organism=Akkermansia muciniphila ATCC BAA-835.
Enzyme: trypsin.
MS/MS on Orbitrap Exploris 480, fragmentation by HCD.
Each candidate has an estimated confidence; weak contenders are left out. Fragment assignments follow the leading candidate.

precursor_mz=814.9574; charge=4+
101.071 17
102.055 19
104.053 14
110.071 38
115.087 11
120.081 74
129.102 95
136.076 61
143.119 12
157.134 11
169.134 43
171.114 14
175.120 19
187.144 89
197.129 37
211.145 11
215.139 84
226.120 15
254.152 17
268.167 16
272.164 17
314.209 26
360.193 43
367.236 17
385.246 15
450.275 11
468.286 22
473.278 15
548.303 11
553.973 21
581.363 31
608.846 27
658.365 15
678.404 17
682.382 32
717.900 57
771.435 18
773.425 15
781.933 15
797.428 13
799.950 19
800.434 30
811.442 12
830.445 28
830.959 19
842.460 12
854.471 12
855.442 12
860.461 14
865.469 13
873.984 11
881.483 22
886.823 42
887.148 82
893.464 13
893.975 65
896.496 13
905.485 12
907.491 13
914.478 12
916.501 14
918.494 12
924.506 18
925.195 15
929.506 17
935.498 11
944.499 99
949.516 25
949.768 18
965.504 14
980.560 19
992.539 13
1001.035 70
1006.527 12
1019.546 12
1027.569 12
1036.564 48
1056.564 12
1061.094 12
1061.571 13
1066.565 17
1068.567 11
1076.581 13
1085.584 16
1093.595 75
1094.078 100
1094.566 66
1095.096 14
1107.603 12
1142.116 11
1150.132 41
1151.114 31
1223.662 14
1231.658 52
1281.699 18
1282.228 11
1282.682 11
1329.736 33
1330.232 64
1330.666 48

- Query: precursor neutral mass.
  M = (m/z − 1.00728) × 4 = 3255.800 Da.

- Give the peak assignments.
  - y(17)^2+, 944.50
- a(2), 187.14
- b(2), 215.14
- y(20)^2+, 1093.60
- y(18)^2+, 1001.04
- y(16)^2+, 893.98
- y(24)^2+ iso1, 1330.23
- Y immonium, 136.08
- y(22)^2+, 1231.66
- y(19)^2+, 1036.56
- int(PVY), 360.19
- y(24)^3+, 886.82
- y(21)^2+, 1150.13
- H immonium, 110.07
- b(2)-H2O, 197.13
- y(24)^2+, 1329.74
- b(6)-H2O, 581.36
- b(3), 314.21
- b(5)-H2O, 468.29
- y(14)^2+, 799.95
- y(1), 175.12
- y(13)^2+, 771.44
- y(25)^3+, 924.51
- b(25)-NH3^2+, 1281.70
- y(5), 678.40
- b(4)-H2O, 367.24
- int(VAT), 272.16
- int(VAT-H2O), 254.15
- int(PVYLNA), 658.37
- int(LPVY), 473.28
- b(4), 385.25
- int(VA), 171.11
- b(24)-H2O^2+, 1223.66
- M immonium, 104.05
- y(18)-NH3^2+, 992.54
- y(7), 907.49
- y(15)^2+, 865.47
- int(VA-CO), 143.12
- y(23)^3+, 854.47
- y(19)-H2O^2+, 1027.57
- y(9), 1107.60
- y(8), 1006.53
- int(LP), 211.15
- y(17)-H2O^2+, 935.50

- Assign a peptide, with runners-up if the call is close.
  TLVATLPVYLNALTGMGVHVVTVNDYLARR (confidence 99%)

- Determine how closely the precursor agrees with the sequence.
  Error +6.2 ppm vs. calculated m/z 814.9523.

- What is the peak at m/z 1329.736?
  The ion y(24)^2+ accounts for m/z 1329.736: the last 24 residues (PVYLNALTGMGVHVVTVNDYLARR), charge 2+.

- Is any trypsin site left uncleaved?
  n = 1; after R29.